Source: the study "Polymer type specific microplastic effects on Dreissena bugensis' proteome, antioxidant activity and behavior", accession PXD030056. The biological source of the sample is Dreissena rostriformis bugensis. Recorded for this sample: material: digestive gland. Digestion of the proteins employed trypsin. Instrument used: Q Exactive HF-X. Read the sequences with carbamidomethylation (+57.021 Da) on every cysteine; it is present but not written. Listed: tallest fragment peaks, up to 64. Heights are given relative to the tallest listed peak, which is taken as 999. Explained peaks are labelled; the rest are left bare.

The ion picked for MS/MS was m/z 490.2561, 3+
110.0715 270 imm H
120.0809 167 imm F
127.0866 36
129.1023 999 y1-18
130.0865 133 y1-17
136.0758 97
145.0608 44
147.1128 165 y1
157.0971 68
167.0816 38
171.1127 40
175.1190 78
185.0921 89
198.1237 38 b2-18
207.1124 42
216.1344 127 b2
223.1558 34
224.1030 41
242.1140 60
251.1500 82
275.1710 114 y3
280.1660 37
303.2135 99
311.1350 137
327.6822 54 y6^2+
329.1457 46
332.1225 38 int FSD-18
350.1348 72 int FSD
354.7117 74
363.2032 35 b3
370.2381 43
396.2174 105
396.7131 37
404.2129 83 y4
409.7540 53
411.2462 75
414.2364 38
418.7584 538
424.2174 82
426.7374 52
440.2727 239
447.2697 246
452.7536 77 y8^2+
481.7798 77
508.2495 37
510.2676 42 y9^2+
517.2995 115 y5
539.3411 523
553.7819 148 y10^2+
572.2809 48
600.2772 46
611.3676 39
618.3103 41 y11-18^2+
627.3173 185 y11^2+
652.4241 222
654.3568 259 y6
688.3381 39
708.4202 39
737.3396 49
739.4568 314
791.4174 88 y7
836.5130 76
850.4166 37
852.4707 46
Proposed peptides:
1. SKFSDLHHLEGAK	confident, 99%
Bonds covered: 10 of 12
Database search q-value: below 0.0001
Protein: EF-hand domain-containing protein (DPMN_065614, A0A9D3YXI5)
Order not fixed by the main ion series: S1-K2, G11-A12